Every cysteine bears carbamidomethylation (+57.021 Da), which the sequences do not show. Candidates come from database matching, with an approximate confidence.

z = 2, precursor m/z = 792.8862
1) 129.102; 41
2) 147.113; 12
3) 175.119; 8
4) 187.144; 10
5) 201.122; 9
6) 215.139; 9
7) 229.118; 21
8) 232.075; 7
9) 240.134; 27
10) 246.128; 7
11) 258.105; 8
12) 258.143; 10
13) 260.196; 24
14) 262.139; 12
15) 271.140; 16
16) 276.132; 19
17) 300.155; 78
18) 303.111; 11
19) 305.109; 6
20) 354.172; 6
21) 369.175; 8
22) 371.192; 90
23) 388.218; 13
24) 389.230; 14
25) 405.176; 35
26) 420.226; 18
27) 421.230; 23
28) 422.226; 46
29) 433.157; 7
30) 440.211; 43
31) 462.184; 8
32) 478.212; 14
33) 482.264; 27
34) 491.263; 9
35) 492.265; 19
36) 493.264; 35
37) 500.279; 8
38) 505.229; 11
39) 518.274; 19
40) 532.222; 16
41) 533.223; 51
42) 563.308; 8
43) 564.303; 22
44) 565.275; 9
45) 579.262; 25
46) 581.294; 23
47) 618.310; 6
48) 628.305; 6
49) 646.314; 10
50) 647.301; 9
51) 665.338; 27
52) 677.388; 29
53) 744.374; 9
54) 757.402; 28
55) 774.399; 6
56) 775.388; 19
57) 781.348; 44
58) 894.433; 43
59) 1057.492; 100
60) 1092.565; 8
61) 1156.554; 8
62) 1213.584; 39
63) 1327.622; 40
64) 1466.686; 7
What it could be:
- EKNGVYISEENFR, 99%
Mods: none | Calculated mass: 1583.7580 Da | Error: -0.1 ppm | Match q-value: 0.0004 | Order not shown by the fragments: E1-K2, S8-E9, E10-F12
Peak identities: y1 175.119, y4 565.275, y6 781.348, y7 894.433, y8 1057.492, y9 1156.554, y10 1213.584, y11 1327.622, b2 258.143, b2-H2O 240.134, b3-H2O 354.172, internal NGV 271.140

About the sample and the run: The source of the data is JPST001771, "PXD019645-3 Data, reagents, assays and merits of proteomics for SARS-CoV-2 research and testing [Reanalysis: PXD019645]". Recorded for this sample: material: cells. The protein sample was treated with trypsin for digestion. Instrument = Orbitrap Fusion Lumos.